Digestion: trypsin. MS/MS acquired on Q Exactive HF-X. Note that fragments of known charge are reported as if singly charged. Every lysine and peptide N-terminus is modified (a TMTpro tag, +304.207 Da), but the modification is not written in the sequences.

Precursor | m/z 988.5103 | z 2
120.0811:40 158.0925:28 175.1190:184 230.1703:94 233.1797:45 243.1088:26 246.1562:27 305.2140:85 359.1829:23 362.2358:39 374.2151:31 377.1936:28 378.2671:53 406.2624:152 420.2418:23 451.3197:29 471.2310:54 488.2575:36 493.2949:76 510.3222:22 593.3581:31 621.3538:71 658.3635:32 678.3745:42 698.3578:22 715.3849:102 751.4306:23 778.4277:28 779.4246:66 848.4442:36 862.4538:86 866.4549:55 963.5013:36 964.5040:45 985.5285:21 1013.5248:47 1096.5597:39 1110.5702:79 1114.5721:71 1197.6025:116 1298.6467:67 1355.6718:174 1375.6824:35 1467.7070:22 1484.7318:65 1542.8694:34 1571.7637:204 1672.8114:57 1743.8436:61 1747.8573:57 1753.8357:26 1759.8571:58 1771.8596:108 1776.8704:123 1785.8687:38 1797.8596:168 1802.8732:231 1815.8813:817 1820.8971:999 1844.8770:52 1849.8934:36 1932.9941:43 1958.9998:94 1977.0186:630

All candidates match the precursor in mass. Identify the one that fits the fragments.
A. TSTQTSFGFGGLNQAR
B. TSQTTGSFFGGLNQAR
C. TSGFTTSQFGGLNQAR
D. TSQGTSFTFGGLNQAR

Result: D, TSQGTSFTFGGLNQAR. Ion types: b and y; matched: 11 for A, 14 for B, 11 for C and 21 for D.

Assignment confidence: high
Marked peaks: Imm-F = 120.0811; y1-17 = 158.0925; y1 = 175.1190; y2 = 246.1562; cleaved tag = 305.2140; y3 = 374.2151; a1 = 378.2671; b1 = 406.2624; y4-17 = 471.2310; y4 = 488.2575; b2 = 493.2949; a3 = 593.3581; b3 = 621.3538; y6 = 658.3635; b4 = 678.3745; y7-17 = 698.3578; y7 = 715.3849; a5 = 751.4306; b5 = 779.4246; b6-18 = 848.4442; y8 = 862.4538; b6 = 866.4549; y9 = 963.5013; a7 = 985.5285; b7 = 1013.5248; b8-18 = 1096.5597; y10 = 1110.5702; b8 = 1114.5721; y11 = 1197.6025; y12 = 1298.6467; y13 = 1355.6718; b11 = 1375.6824